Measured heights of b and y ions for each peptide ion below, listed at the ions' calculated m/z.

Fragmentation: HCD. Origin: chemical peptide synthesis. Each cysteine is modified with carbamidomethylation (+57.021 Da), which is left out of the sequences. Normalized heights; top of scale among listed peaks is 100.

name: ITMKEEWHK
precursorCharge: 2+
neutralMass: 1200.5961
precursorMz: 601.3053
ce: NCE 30
mz_values: [147.11,215.14,284.17,428.72,470.25,494.24,528.25,544.76,599.29,603.32,728.34,732.36,856.43,918.44,987.47,1055.50,1088.52]
intensity_values: [27,32,18,14,17,48,11,100,10,6,39,9,41,11,52,15,18]
annotation: ["y1","b2","y2","y6(2+)","y3","y7(2+)","b8(2+)","y8(2+)","y4","b5","y5","b6","y6","b7","y7","b8","y8"]

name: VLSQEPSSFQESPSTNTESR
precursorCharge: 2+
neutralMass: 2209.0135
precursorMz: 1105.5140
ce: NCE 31
mz_values: [175.12,213.16,262.15,300.19,391.19,428.25,492.24,557.29,606.28,654.35,707.33,735.33,741.38,794.36,827.37,891.42,891.89,955.92,975.48,978.45,999.44,1103.54,1107.49,1232.58,1235.55,1319.61,1382.62,1469.65,1556.68,1653.74,1782.78]
intensity_values: [5,23,19,4,9,10,10,35,13,1,10,2,1,7,54,100,4,1,5,63,6,3,32,4,29,3,13,9,4,36,3]
annotation: ["y1","b2","y2","b3","y3","b4","y4","b5","y5","b6","y6","y13(2+)","b7","y7","y15(2+)","y8","y16(2+)","y17(2+)","b9","y9","y18(2+)","b10","y10","b11","y11","b12","y12","y13","y14","y15","y16"]

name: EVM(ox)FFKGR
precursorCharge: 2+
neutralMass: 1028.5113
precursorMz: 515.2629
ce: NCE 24
mz_values: [175.12,229.12,232.14,327.69,360.24,376.15,401.21,450.74,507.30,523.22,654.37,670.29,801.41,900.48]
intensity_values: [11,21,25,3,27,20,100,47,42,7,64,4,49,3]
annotation: ["y1","b2","y2","y5(2+)","y3","b3","y6(2+)","y7(2+)","y4","b4","y5","b5","y6","y7"]

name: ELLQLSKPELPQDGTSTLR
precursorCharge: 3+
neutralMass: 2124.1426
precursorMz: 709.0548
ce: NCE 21
mz_values: [243.13,356.22,476.28,484.28,487.75,544.29,576.34,577.33,597.36,624.86,634.35,657.34,684.39,688.89,721.39,746.41,749.38,764.90,812.49,821.44,877.44,885.47,909.54,942.02,974.49,1038.58,1151.67,1313.67]
intensity_values: [18,8,2,8,100,5,4,3,10,1,9,10,4,2,10,2,11,37,3,31,8,21,1,11,15,2,13,1]
annotation: ["b2","b3","y4","b4","y9(2+)","y10(2+)","b10(2+)","y5","b5","b11(2+)","y6","y12(2+)","b6","b12(2+)","y13(2+)","b13(2+)","y7","y14(2+)","b7","y15(2+)","y8","y16(2+)","b8","y17(2+)","y9","b9","b10","y12"]

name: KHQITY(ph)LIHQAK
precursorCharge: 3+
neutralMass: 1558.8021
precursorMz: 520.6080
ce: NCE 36
mz_values: [147.11,218.15,242.14,266.16,298.68,346.21,394.22,426.19,476.74,482.74,483.27,527.26,596.35,607.81,709.44,716.36,851.38,952.47,964.47,1053.51,1077.55,1166.60]
intensity_values: [43,17,17,21,4,29,15,18,5,6,100,23,36,16,23,15,15,21,19,29,17,5]
annotation: ["y1","y2","y4(2+)","b2","y5(2+)","y3","b3","b6(2+)","y7(2+)","b7(2+)","y4","y8(2+)","y5","b9(2+)","y6","y11(2+)","b6","y7","b7","y8","b8","y9"]